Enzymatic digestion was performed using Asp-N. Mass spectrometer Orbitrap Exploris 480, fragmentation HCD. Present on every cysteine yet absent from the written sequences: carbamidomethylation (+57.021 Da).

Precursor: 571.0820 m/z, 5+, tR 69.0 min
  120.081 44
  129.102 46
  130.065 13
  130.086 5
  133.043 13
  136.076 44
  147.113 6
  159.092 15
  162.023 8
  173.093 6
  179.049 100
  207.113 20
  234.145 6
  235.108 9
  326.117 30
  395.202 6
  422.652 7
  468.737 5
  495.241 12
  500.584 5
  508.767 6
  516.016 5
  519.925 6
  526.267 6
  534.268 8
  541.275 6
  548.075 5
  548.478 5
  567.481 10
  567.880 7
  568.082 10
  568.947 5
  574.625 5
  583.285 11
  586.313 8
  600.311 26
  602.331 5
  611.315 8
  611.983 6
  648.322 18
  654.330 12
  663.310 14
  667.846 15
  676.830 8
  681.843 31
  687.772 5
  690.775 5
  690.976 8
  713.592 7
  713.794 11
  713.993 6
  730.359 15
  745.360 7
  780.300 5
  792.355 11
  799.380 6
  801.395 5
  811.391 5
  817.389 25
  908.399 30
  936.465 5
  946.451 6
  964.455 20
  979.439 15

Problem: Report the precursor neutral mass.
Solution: Computed: 2850.374 Da. Method: (m/z − 1.00728) × 5.

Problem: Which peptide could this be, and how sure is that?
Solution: DSNSRRATTPLYHGFKEVEENWSK - almost certain

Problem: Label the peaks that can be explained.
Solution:
* 120.081 = immonium F
* 129.102 = y1-H2O
* 130.086 = y1-NH3
* 136.076 = immonium Y
* 147.113 = y1
* 159.092 = immonium W
* 234.145 = y2
* 495.241 = b9++
* 500.584 = b13+++
* 534.268 = y4
* 548.075 = y23^5
* 567.481 = prec-H2O^5
* 600.311 = b11++
* 611.315 = b16+++
* 648.322 = y10++
* 654.330 = b17+++
* 663.310 = y5
* 676.830 = y11++
* 681.843 = b12++
* 730.359 = b19+++
* 745.360 = y12++
* 792.355 = y6
* 811.391 = b21+++